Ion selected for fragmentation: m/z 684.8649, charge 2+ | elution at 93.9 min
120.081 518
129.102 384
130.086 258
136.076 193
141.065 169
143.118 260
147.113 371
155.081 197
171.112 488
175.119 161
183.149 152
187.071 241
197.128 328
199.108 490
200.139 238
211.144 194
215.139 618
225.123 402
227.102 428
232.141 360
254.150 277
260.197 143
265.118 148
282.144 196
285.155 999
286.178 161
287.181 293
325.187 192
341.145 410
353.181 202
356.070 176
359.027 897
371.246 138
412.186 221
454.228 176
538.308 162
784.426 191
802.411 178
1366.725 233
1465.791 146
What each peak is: 147.113: y1+ +K, 260.197: y2+ +I, 538.308: y4+ +FM, 802.411: y6+ +TY, 211.144: b2+ +LP, 454.228: b4+ +EN, 129.102: y1-H2O+, 130.086: y1-NH3+, 183.149: a2+, 120.081: F immonium, 136.076: Y immonium
Top candidate: LPENITYFMIK
Estimated confidence: 0.99
Lower-ranked matches: none
Modified residues: none
Formula: C65H101N13O17S
Theoretical neutral mass: 1367.7159 Da
Mass error: -0.5 ppm
Matched intensity: 23%
Bonds covered: 6 of 10
Order not shown by the fragments: L1-P2, E3-N4, T6-Y7, F8-M9

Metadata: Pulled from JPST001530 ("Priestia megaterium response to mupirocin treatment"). Sample species: Priestia megaterium NBRC 15308 = ATCC 14581. Conditions of this sample: strain: NBRC 15308 (ATCC 14581). Proteins were digested with trypsin. Analysis was carried out on Q Exactive.